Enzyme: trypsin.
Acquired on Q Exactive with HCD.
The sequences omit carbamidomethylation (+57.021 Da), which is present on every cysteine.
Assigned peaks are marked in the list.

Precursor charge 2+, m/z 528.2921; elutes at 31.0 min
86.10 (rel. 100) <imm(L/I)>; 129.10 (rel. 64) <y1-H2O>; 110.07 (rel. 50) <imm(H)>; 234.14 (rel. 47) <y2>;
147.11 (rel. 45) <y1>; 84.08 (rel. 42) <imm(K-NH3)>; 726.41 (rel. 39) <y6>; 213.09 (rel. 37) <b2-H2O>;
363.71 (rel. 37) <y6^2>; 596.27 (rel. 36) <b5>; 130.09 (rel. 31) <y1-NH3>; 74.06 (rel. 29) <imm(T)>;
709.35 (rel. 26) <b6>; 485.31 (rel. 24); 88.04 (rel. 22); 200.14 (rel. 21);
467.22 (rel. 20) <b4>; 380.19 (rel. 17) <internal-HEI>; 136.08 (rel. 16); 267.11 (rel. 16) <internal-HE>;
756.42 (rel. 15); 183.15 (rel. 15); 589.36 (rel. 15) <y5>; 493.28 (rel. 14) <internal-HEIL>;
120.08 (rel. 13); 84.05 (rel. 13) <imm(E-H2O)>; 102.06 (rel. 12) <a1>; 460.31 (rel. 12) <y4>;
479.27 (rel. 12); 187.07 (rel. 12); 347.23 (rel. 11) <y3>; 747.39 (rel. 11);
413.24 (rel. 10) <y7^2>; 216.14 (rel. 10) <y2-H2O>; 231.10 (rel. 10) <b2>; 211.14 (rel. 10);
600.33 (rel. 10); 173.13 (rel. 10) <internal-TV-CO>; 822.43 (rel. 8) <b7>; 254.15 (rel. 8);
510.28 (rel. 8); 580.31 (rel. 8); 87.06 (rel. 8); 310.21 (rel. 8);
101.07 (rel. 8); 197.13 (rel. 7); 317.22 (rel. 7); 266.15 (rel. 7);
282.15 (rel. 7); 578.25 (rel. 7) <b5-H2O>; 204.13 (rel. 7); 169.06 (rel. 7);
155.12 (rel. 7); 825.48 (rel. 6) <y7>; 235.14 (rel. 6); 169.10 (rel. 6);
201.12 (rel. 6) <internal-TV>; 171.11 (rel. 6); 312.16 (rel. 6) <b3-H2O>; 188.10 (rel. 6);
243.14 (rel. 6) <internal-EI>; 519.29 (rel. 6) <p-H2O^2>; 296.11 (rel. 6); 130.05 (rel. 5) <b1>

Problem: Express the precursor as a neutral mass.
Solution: 1054.570 Da, where the mass equals 2 times (m/z − 1.00728).

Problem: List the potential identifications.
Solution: (+42.01)-STVHEILSK - 0.99

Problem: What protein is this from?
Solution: Annexin A2 (ANXA2, P17785, Gallus gallus), residues 2 to 10.